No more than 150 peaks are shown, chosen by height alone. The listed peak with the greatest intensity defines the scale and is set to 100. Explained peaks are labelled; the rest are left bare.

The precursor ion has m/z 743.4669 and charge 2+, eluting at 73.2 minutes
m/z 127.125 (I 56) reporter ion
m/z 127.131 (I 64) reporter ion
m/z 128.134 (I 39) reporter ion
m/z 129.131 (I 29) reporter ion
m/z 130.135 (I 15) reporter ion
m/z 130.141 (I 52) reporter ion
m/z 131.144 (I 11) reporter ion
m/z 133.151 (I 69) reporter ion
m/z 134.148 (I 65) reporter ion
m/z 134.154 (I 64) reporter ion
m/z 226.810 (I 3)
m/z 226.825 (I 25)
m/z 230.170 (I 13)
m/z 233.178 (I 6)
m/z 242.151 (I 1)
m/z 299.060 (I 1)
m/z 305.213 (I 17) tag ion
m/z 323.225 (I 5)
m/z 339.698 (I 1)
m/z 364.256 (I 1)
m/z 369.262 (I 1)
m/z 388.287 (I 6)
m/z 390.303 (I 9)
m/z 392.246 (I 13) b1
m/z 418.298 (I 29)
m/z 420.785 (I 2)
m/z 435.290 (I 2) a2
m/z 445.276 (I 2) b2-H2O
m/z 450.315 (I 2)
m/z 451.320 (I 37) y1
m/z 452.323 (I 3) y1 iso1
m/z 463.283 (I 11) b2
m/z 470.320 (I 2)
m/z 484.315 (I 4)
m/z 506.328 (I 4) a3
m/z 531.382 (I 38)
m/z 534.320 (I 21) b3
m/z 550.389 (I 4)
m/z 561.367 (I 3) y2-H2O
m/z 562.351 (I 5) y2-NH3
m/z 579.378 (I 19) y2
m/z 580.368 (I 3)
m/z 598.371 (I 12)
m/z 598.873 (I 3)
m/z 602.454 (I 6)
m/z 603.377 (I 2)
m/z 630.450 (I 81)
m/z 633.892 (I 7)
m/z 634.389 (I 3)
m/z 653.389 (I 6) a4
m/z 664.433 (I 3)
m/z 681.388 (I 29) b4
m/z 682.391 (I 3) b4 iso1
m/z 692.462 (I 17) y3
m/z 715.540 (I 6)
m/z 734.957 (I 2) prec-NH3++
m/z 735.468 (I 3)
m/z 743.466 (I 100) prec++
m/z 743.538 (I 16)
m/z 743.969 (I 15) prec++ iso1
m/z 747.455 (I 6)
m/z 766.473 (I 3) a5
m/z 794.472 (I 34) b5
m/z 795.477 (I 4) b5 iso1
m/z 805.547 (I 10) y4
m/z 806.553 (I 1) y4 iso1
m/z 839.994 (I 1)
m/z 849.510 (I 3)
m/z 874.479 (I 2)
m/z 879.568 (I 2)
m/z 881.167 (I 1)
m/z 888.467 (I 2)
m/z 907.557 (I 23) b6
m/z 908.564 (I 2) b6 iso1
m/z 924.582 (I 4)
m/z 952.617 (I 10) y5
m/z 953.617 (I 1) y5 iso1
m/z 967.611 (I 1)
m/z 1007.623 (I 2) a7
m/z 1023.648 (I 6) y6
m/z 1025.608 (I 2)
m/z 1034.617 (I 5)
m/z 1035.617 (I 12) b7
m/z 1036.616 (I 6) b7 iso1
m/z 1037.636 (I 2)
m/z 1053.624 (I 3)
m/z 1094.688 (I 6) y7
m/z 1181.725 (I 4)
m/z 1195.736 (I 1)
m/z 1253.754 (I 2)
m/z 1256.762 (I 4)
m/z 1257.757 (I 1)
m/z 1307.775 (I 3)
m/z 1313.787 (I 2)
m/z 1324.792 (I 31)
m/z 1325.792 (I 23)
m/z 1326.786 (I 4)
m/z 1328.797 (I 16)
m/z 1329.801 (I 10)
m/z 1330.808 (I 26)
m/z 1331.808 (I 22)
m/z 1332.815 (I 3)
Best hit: [TMTpro]-SAAFLLQK[TMTpro] - 99%
PTMs: a TMTpro tag on the N-terminus and a TMTpro tag on K8; Chemical formula: C57[13C]14H118N12[15N]4O17; Theoretical neutral mass: 1484.9212 Da; Intensity explained: 65%; Measured neutral mass: 1484.919 Da

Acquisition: The protease here was trypsin. Instrument used: Orbitrap Fusion Lumos.